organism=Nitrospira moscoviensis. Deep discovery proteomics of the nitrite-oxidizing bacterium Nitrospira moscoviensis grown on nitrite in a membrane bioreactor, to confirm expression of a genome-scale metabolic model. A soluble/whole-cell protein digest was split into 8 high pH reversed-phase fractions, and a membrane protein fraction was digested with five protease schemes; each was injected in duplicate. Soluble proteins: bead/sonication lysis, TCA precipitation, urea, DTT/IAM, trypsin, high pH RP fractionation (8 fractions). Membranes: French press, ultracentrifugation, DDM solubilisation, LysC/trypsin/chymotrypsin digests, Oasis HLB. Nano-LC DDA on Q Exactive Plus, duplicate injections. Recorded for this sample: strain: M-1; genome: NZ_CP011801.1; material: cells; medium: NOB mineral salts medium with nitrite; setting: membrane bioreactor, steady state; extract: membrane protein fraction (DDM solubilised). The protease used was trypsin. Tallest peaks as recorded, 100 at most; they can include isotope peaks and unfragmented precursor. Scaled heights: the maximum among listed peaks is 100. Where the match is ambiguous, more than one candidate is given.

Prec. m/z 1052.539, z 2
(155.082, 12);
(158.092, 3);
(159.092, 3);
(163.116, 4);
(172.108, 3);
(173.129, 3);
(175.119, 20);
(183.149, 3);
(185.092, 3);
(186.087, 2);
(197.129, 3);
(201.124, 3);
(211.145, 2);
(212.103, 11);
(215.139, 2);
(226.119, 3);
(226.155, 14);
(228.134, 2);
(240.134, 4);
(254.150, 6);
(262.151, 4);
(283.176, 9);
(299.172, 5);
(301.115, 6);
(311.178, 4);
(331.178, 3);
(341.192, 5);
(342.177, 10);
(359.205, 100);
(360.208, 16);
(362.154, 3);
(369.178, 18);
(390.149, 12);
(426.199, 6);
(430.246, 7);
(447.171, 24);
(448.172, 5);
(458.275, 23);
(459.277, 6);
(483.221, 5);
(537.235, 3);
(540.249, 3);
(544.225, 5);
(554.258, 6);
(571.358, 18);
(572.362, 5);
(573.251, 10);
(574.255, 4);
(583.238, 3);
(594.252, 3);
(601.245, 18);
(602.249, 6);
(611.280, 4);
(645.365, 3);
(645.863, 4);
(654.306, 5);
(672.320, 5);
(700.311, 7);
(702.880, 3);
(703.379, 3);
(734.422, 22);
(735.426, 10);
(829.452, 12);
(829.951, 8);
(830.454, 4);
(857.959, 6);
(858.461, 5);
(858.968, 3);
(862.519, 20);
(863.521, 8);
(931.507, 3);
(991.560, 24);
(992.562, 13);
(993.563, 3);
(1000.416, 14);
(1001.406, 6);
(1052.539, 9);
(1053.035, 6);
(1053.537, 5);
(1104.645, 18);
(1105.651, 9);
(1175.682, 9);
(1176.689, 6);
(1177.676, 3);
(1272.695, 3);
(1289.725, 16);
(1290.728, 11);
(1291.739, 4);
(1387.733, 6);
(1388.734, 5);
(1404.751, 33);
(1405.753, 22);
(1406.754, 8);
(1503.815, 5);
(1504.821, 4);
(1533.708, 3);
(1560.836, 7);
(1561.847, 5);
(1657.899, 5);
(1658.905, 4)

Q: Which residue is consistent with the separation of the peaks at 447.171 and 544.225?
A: The gap amounts to 97.054; the matching residue is proline (P) at residue mass 97.053.

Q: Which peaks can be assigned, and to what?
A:
175.119 → y1 +R
262.151 → y2 +S
359.205 → y3 +P
458.275 → y4 +V
571.358 → y5 +L
734.422 → y6 +Y
862.519 → y7 +K
991.560 → y8 +E
1104.645 → y9 +I
1175.682 → y10 +A
1289.725 → y11 +N
645.365 → y11++
1404.751 → y12 +D
702.880 → y12++
1503.815 → y13 +V
1560.836 → y14 +G
1657.899 → y15 +P
829.452 → y15++
857.959 → y16++ +G
390.149 → b3 +[-17.0265]-QMF
447.171 → b4 +G
544.225 → b5 +P
601.245 → b6 +G
700.311 → b7 +V
1000.416 → b10 +DNA
1533.708 → b14
158.092 → y1-NH3
341.192 → y3-H2O
342.177 → y3-NH3
1272.695 → y11-NH3
1387.733 → y12-NH3
583.238 → b6-H2O
362.154 → a3
573.251 → a6
672.320 → a7
1052.539 → p++
155.082 → int GP
185.092 → int PS
186.087 → int NA
197.129 → int VP
212.103 → int GPG
254.150 → int PGV
299.172 → int NAI
301.115 → int DNA
369.178 → int PGVD
483.221 → int PGVDN
554.258 → int PGVDNA
360.208 → y3 iso1
448.172 → b4 iso1
459.277 → y4 iso1
572.362 → y5 iso1
574.255 → a6 iso1
602.249 → b6 iso1
645.863 → y11++ iso1
703.379 → y12++ iso1
735.426 → y6 iso1
829.951 → y15++ iso1
830.454 → y15++ iso2
858.461 → y16++ iso1
858.968 → y16++ iso2
863.521 → y7 iso1
992.562 → y8 iso1
993.563 → y8 iso2
1053.035 → p++ iso1
1053.537 → p++ iso2
1105.651 → y9 iso1
1176.689 → y10 iso1
1290.728 → y11 iso1
1291.739 → y11 iso2
1388.734 → y12-NH3 iso1
1405.753 → y12 iso1
1406.754 → y12 iso2
1504.821 → y13 iso1
1561.847 → y14 iso1
1658.905 → y15 iso1

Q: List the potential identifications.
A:
1. [-17.0265]-QMFGPGVDNAIEKYLVPSR, probability 0.90

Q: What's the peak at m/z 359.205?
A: You are looking at y3 at m/z 359.205, which corresponds to the last 3 residues (PSR), charge 1+.

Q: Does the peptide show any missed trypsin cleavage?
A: 1 missed: after K13.

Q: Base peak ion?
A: The peak at m/z 359.205 belongs to y3, i.e. the last 3 residues (PSR), charge 1+.

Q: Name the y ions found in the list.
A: y1, y2, y3, y4, y5, y6, y7, y8, y9, y10, y11, y12, y13, y14, y15 and y16.